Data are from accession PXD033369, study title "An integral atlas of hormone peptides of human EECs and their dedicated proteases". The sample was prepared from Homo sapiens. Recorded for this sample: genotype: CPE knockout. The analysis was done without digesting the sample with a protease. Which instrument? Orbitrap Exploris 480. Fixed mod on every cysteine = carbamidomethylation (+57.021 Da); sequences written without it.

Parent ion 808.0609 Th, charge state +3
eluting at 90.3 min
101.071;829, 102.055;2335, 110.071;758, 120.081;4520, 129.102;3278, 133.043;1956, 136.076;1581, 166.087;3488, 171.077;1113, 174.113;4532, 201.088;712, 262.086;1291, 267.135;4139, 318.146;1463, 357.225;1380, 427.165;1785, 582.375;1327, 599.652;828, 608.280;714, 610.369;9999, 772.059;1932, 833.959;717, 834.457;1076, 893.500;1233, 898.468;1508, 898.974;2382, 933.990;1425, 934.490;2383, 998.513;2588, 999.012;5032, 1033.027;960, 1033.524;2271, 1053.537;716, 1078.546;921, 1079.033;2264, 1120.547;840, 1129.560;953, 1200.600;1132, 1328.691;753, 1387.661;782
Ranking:
1. SRIPGVPWCFKPLQEAECTF | 0.99
Mods: only the fixed ones
Mass error: -0.0 ppm
Matched intensity: 67%
Cleavages seen: 11 of 19
Measured neutral mass: 2421.161 Da
Residues whose order the peaks leave open: S1-I3, P4-V6, P7-W8, P12-E15
Annotation:
y1	166.087
y2	267.135
y3	427.165
b3	357.225
b6	610.369
b8	893.500
b9	1053.537
b10	1200.600
b11	1328.691
b15 2+	898.468
b16 2+	933.990
b17 2+	998.513
b19-NH3 2+	1120.547
a6	582.375
int. EA	201.088
int. CT	262.086
immonium Q	101.071
immonium E	102.055
immonium F	120.081
immonium C(cam)	133.043
b15 2+ isotope	898.974
b16 2+ isotope	934.490
b17 2+ isotope	999.012